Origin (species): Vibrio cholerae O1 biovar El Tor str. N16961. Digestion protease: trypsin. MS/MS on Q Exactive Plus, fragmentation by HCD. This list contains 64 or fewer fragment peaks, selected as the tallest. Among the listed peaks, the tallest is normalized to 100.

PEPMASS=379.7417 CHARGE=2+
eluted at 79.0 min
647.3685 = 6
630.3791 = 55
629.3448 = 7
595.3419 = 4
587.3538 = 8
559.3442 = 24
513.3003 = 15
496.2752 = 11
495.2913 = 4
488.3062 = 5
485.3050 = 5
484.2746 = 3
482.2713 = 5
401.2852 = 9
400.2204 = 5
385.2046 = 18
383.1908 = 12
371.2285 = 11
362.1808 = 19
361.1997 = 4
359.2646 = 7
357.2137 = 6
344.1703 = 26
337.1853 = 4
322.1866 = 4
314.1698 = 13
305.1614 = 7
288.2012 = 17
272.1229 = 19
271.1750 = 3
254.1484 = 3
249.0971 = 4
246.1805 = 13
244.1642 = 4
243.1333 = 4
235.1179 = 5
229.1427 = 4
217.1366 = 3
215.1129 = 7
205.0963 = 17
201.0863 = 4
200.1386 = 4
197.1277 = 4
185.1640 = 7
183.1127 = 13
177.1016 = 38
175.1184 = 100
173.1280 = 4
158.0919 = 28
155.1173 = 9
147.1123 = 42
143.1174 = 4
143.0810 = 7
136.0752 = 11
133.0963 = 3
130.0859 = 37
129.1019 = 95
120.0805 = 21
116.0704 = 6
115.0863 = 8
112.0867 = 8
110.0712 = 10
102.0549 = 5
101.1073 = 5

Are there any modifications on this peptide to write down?
None.

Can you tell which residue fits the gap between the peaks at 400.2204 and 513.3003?
Delta = 113.0799; match: leucine or isoleucine (L/I) (residue mass 113.0841).

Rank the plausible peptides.
1) KAAELVK - near certain, 99%

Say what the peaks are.
a1 101.1073, Imm-E 102.0549, y1-H2O 129.1019, y1-NH3 130.0859, y1 147.1123, b2-NH3 183.1127, b2 200.1386, y2 246.1805, b3-NH3 254.1484, b3 271.1750, internal-AAE 272.1229, internal-AEL 314.1698, y3 359.2646, prec-NH3(2+) 371.2285, b4-NH3 383.1908, internal-AAEL 385.2046, b4 400.2204, a5 485.3050, y4 488.3062, b5-H2O 495.2913, b5-NH3 496.2752, b5 513.3003, y5 559.3442, b6-NH3 595.3419, y6 630.3791

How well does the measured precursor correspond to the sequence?
Calculated m/z 379.7422 implies an error of -1.2 ppm.